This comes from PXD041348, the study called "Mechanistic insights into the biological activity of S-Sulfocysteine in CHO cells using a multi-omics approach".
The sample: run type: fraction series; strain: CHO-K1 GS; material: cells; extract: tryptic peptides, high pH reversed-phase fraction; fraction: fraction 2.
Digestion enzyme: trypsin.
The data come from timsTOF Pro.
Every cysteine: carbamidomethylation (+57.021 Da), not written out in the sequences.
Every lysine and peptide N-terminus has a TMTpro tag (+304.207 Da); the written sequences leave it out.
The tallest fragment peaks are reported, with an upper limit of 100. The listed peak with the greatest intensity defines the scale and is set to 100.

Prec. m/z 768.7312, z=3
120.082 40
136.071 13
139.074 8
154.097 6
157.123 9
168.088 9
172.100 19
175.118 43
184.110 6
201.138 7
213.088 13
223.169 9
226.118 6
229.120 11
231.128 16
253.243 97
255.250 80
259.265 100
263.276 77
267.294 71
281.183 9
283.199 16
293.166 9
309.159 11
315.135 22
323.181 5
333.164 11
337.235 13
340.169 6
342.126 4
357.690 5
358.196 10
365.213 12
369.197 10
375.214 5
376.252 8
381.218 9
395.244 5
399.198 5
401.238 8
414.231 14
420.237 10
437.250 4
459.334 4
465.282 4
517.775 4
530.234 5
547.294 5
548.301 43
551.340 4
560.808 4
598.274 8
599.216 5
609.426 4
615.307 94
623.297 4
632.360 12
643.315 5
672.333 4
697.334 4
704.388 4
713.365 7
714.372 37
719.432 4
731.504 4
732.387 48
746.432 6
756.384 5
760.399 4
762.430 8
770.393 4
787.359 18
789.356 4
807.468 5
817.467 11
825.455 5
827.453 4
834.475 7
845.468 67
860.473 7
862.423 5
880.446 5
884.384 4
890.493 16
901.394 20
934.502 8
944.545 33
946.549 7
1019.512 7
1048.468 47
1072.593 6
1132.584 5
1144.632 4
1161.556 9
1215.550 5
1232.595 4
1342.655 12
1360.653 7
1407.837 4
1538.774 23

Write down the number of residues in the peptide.
The peptide has 18 residues.

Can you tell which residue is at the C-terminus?
It is arginine (R).

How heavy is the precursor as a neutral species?
First m/z − 1.00728, then × 3: 2303.172 Da.

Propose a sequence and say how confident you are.
DQPSLVQAIFNGDPDEVR (very high, 99%)

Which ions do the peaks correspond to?
y5 615.307
b5 845.468
b4 732.387
y9 1048.468
b2 548.301
y1 175.118
F immonium 120.082
b4-H2O 714.372
b6 944.545
y8 901.394
y7 787.359
y12-H2O 1342.655
b1 420.237
y10 1161.556
y5-NH3 598.274
y12 1360.653
b7 1072.593
y11-NH3 1215.550
b5-H2O 827.453
a4 704.388
y11 1232.595
y8-NH3 884.384

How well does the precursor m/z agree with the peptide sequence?
The deviation from the calculated m/z of 768.7312 is 0.0 ppm.